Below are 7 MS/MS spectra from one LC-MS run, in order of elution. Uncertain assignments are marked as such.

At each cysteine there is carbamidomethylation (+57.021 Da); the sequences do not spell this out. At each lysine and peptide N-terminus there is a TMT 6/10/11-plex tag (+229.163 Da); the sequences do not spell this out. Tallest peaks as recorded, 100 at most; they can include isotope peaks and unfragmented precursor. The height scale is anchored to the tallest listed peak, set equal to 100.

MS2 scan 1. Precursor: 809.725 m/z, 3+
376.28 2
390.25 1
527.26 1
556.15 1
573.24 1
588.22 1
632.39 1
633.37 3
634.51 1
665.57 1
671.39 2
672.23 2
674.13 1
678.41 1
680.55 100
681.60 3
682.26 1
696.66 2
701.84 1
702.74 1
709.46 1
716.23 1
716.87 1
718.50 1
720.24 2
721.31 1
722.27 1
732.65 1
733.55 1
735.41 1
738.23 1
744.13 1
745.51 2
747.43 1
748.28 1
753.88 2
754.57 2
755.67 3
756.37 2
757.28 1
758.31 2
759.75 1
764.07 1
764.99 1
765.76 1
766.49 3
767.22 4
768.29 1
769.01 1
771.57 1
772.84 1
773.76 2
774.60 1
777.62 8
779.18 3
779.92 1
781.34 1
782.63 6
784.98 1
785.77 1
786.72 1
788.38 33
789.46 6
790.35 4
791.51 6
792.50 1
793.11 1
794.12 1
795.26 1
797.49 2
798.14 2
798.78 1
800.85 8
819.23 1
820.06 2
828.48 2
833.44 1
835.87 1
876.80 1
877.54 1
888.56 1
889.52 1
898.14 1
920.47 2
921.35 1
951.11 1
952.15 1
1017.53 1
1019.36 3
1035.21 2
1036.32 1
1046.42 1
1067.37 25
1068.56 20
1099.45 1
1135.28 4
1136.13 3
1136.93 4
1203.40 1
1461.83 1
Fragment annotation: y3 at 633.37 | y3 13C at 634.51 | y10²⁺ at 680.55 | y4 at 720.24 | y4 13C at 721.31 | b11-H2O²⁺ at 788.38 | y6 at 920.47 | y6 13C at 921.35 | b6 at 1067.37 | b6 13C at 1068.56
Match: CHFDYDPARDSLSPCK isolated at M+1
How sure: very strong
Modified residues: only the fixed ones
Protein's organism: Mus musculus
Observed mass: 2426.153 Da (M+1 peak)

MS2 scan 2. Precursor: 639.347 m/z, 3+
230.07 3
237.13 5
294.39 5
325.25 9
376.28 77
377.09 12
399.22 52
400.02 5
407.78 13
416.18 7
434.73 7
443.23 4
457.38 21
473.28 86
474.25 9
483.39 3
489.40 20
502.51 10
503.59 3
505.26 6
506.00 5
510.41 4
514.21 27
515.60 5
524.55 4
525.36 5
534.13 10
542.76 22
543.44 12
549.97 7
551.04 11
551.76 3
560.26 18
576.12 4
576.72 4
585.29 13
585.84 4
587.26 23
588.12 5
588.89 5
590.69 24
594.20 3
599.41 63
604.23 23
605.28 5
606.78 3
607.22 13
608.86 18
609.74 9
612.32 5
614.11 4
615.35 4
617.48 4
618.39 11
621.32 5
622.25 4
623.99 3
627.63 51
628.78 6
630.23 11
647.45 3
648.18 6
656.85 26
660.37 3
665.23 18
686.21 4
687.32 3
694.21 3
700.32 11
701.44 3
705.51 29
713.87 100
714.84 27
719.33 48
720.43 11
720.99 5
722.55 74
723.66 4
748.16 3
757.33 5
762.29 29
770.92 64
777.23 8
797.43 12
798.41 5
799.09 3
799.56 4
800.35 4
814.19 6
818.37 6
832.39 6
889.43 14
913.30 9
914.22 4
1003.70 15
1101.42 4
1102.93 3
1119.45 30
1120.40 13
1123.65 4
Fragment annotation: y1 at 376.28 | y1 13C at 377.09 | b4²⁺ at 407.78 | b5²⁺ at 457.38 | y2 at 489.40 | y7²⁺ at 502.51 | b6²⁺ at 514.21 | b8²⁺ at 599.41 | y3 at 604.23 | y3 13C at 605.28 | b9²⁺ at 656.85 | b3 at 686.21 | b10-H2O²⁺ at 705.51 | y4 at 719.33 | y4 13C at 720.43 | b11²⁺ at 770.92 | b4-NH3 at 797.43 | b4-NH3 13C at 798.41 | y5 at 832.39 | y6 at 889.43 | b5 at 913.30 | b5 13C at 914.22 | y7 at 1003.70
Match: HEW(kyn)QVNGLDDIK
How sure: moderate
Observed mass: 1915.019 Da

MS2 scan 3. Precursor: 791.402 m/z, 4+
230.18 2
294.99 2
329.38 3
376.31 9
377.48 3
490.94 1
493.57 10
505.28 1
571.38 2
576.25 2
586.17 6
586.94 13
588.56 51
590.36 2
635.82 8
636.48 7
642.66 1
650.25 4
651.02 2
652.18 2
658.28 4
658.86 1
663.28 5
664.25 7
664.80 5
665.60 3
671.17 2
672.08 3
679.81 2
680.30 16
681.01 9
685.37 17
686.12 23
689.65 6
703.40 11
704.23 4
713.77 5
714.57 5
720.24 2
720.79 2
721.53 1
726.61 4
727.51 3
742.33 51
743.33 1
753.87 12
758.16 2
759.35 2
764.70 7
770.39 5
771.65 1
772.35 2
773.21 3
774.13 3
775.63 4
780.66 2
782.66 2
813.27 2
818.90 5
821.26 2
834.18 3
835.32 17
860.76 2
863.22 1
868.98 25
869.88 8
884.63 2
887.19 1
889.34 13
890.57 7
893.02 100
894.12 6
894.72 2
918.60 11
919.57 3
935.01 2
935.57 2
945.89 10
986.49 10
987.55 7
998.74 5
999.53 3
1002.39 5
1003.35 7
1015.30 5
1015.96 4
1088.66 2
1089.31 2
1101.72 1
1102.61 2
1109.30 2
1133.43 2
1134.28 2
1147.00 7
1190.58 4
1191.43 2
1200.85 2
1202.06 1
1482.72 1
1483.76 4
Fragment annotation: b1 at 329.38 | y1 at 376.31 | y1 13C at 377.48 | y8²⁺ at 588.56 | y4 at 663.28 | y10²⁺ or b17³⁺ at 753.87 | b5 at 772.35 | y12²⁺ at 868.98 | b14²⁺ at 893.02 | y13²⁺ at 918.60 | y22³⁺ at 945.89 | b7 at 986.49 | b7 13C at 987.55 | b9 at 1190.58 | b9 13C at 1191.43
Match: VPMNTVDFGHVTEEW(ox)RDLQSAEK
How sure: moderate
Observed mass: 3161.579 Da

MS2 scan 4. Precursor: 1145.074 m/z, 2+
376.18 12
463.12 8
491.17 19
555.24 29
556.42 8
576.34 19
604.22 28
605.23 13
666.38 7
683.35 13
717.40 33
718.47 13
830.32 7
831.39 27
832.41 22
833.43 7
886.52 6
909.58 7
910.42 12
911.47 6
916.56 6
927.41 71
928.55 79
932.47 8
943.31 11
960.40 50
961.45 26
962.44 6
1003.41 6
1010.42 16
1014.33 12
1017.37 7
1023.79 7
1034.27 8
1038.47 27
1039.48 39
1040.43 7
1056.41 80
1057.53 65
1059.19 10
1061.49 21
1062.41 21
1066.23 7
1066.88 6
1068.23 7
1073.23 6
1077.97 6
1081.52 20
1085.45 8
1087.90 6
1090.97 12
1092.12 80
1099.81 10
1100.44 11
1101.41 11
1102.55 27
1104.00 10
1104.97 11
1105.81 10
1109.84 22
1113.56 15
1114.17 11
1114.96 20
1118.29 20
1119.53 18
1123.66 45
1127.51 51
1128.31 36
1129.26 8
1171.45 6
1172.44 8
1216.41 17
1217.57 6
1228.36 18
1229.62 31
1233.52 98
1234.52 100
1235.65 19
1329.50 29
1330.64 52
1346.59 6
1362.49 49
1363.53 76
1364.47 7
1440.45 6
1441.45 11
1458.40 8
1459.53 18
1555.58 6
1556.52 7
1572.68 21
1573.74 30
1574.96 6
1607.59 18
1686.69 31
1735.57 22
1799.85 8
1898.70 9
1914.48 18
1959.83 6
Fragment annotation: no ion series assigned
Match: no reliable match
Observed mass: 2288.133 Da

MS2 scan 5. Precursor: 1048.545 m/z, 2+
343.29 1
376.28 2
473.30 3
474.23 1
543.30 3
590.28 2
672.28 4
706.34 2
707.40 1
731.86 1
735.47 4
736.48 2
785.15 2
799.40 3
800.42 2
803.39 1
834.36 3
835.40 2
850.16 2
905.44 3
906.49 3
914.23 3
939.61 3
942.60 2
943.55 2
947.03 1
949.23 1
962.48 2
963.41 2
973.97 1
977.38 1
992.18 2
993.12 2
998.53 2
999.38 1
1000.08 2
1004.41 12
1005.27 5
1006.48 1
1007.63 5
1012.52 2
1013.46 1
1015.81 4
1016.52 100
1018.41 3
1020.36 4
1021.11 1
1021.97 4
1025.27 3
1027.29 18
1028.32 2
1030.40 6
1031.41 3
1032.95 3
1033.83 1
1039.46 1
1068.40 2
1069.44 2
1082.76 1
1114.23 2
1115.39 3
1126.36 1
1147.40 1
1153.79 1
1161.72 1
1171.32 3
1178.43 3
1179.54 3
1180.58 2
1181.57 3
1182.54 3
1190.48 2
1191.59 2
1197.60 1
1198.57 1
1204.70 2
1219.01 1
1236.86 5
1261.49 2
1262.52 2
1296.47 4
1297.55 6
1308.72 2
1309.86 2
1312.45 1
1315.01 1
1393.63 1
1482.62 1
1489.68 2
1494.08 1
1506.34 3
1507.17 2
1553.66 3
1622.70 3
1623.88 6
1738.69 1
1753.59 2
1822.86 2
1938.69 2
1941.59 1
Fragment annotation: y1 at 376.28 | b3 at 543.30 | y4 at 799.40 | b5 at 834.36 | b5 13C at 835.40 | b6 at 905.44 | y5 at 914.23 | y6 at 1027.29 | y6 13C at 1028.32 | b8 at 1181.57 | b9 at 1296.47
Match: LAEYQAYIDFEM(ox)K isolated at M+1
How sure: strong
Modified residues: oxidation on M12
Protein's organism: Mus musculus
Observed mass: 2095.075 Da (M+1 peak)

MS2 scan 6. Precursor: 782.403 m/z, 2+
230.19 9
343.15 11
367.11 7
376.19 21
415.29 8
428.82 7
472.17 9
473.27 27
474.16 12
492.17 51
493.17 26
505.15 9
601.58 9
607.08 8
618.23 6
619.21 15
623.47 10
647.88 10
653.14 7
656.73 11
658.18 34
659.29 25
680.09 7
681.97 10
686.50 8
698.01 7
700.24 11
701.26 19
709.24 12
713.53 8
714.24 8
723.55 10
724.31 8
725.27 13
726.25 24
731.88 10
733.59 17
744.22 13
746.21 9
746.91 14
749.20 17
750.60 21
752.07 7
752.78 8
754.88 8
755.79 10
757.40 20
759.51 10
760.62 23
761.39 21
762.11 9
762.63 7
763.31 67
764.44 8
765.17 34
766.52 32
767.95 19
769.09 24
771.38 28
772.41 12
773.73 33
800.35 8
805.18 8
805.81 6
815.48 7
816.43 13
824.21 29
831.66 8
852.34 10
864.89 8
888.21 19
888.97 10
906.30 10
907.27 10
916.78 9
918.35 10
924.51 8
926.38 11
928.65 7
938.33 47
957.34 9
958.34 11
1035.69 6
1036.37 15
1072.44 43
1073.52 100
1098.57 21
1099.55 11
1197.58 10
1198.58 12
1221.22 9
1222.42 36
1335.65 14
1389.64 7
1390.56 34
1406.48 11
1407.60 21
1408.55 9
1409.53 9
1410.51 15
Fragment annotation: b1 at 343.15 | y3 at 492.17 | y4 at 607.08 | b4 at 658.18 | b5 at 771.38 | b5 13C at 772.41 | precursor-H2O²⁺ at 773.73 | y6 at 906.30 | b6 at 957.34 | b7 at 1072.44 | b9 at 1389.64
Match: LSVEIWDW(ox)DR
How sure: weak
Observed mass: 1562.791 Da

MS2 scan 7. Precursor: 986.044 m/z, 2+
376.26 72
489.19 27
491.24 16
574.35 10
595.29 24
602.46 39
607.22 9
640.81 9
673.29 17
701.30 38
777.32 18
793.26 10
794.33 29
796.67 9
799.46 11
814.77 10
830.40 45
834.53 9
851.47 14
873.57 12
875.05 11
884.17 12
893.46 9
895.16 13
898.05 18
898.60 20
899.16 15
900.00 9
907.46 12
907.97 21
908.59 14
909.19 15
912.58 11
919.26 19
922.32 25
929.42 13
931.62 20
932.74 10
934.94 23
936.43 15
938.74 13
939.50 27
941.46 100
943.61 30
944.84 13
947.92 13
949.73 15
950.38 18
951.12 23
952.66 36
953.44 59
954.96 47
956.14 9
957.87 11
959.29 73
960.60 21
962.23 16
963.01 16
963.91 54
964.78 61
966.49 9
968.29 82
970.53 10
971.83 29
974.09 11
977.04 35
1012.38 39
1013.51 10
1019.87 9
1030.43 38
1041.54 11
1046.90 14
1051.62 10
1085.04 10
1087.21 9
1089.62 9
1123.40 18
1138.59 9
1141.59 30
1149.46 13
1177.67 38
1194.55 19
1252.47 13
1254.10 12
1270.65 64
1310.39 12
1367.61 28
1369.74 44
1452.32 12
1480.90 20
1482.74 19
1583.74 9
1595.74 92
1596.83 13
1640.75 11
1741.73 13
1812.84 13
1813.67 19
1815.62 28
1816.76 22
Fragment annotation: y1 at 376.26 | b3 at 489.19 | y2 at 491.24 | a4 at 574.35 | b4 at 602.46 | a5 at 673.29 | b5 at 701.30 | y4-NH3 at 777.32 | y4 at 794.33 | b6 at 830.40 | y5 at 941.46 | b7 at 959.29 | precursor-H2O²⁺ at 977.04 | y6 at 1012.38 | y6 13C at 1013.51 | b8 at 1030.43 | y7 at 1141.59 | b9 at 1177.67 | y8 at 1270.65 | b10 at 1367.61 | y9 at 1369.74 | b11 at 1480.90 | y10 at 1482.74 | y11 at 1583.74 | b12 at 1595.74 | b12 13C at 1596.83 | y12 at 1640.75
Match: TGTLVEEAFW(kyn)IDK
How sure: strong
Modified residues: oxidation to kynurenine on W10
Protein's organism: Mus musculus
Observed mass: 1970.073 Da

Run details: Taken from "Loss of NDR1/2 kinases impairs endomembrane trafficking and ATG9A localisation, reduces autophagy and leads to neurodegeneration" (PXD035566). Sample organism: Mus musculus. Enzyme used for proteolysis: trypsin. MS2 spectra: CID, acquired on Orbitrap Eclipse. Fragments were measured at unit resolution, so match them within 0.5 m/z.